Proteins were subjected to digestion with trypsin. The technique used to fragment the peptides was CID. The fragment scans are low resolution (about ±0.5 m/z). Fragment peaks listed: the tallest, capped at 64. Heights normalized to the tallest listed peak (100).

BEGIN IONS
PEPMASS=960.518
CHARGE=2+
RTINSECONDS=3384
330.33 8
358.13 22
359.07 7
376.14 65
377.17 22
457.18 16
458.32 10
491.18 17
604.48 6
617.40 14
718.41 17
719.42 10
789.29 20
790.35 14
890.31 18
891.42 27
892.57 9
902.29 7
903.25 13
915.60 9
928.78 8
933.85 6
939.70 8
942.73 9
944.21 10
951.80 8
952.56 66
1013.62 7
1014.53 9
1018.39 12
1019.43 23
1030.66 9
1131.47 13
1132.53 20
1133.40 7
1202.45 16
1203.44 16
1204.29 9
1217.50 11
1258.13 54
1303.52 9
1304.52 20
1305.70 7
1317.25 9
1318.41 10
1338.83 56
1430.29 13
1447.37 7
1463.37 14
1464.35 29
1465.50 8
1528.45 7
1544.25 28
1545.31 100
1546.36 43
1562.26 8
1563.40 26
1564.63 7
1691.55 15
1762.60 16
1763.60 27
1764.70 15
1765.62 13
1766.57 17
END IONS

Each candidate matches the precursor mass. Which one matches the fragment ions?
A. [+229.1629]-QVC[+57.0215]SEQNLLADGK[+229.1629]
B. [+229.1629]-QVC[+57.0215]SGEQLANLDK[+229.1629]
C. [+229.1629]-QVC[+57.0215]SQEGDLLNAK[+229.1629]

Answer: B
Matching the b and y ions to the spectrum gives 6 for A, 16 for B and 9 for C.

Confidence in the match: almost certain
Assignments:
330.33: a1
358.13: b1
376.14: y1
377.17: y1 13C
457.18: b2
491.18: y2
604.48: y3
718.41: y4
719.42: y4 13C
789.29: y5
890.31: b6
1013.62: y7-NH3
1018.39: b7
1131.47: b8
1202.45: b9
1303.52: y10